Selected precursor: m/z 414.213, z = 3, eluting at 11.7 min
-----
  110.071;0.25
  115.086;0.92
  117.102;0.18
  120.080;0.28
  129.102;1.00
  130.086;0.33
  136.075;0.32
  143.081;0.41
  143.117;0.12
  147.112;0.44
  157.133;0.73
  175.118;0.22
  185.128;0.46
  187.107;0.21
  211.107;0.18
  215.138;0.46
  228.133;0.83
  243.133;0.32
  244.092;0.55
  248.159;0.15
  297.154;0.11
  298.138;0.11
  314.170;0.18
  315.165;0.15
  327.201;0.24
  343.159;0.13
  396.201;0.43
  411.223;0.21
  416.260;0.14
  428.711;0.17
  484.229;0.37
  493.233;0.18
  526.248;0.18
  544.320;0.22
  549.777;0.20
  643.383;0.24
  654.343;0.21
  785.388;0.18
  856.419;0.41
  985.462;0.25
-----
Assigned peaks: y1 +K at 147.112; y2 +T at 248.159; y3 +Y at 411.223; y4 +D at 526.248; y5 +K at 654.343; y6 +M at 785.388; y7 +A at 856.419; y7(2+) at 428.711; y8 +E at 985.462; y8(2+) at 493.233; y9(2+) +L at 549.777; b2 +AA at 143.081; y1-18 at 129.102; y1-17 at 130.086; y8-18(2+) at 484.229; a2 at 115.086; ALE internal at 314.170; Imm-Y at 136.075
Peptide matches:
* AALEAMKDYTK | 0.99
Intensity explained: 48%
Bond coverage: 9 of 10
Protein match: Stress-induced-phosphoprotein 1 (STIP1, P31948)
Taxon: Homo sapiens
Precursor neutral mass: 1239.617 Da
Order not shown by the fragments: none

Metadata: The sample was obtained from Homo sapiens. Fragmentation was carried out by HCD.